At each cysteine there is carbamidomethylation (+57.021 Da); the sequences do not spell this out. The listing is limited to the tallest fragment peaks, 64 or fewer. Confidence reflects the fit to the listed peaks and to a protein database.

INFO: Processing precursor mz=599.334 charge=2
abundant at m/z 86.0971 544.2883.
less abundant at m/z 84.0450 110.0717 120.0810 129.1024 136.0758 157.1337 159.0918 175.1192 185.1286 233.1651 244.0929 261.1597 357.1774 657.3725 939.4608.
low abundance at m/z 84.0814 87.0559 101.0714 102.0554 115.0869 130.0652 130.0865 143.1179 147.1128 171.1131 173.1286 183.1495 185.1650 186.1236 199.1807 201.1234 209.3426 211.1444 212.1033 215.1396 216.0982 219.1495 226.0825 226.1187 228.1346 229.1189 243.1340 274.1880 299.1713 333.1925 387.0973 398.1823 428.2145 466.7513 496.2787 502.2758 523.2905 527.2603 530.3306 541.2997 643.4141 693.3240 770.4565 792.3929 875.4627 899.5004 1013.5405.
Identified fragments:
147.1128	y1 +K
333.1925	y2 +W
544.2883	y4 +PN
657.3725	y5 +I
770.4565	y6 +L
899.5004	y7 +E
1013.5405	y8 +N
185.1286	b2 +AL
299.1713	b3 +N
428.2145	b4 +E
541.2997	b5 +L
129.1024	y1-H2O
130.0865	y1-NH3
527.2603	y4-NH3
523.2905	b5-H2O
157.1337	a2
183.1495	int IP-CO
211.1444	int IP
212.1033	int PN
215.1396	int EL-CO
216.0982	int NE-CO
226.0825	int NE-H2O
228.1346	int LN
243.1340	int EL
244.0929	int NE
357.1774	int LNE
398.1823	int PNW
84.0450	immonium E-H2O
84.0814	immonium K-NH3
86.0971	immonium L/I
87.0559	immonium N
102.0554	immonium E
159.0918	immonium W
Candidate peptides:
* ALNELIPNWK, confident, 99%
Mods: none
Theoretical neutral mass: 1196.6554 Da
Bonds covered: 7 of 9
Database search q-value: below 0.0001
Protein: Electron transfer flavoprotein-ubiquinone oxidoreductase (fixC, Q0KC07)
Protein positions: 72-81
Organism: Cupriavidus necator
Order not shown by the fragments: A1-L2, P7-N8

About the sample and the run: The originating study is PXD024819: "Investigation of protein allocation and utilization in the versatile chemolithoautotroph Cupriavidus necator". The sample was sourced from Cupriavidus necator H16. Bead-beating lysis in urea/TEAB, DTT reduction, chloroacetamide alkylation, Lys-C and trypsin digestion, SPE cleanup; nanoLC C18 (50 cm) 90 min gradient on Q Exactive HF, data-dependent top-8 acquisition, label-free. Sample details: strain: H16 (DSM 428); genome: GCA_000009285.2; material: whole cells; setting: chemostat steady state; medium: minimal medium, ammonium limitation (fructose carbon source); dilution rate: 0.20 per hour. The protease used was trypsin. MS instrument: Q Exactive HF | fragmentation: HCD.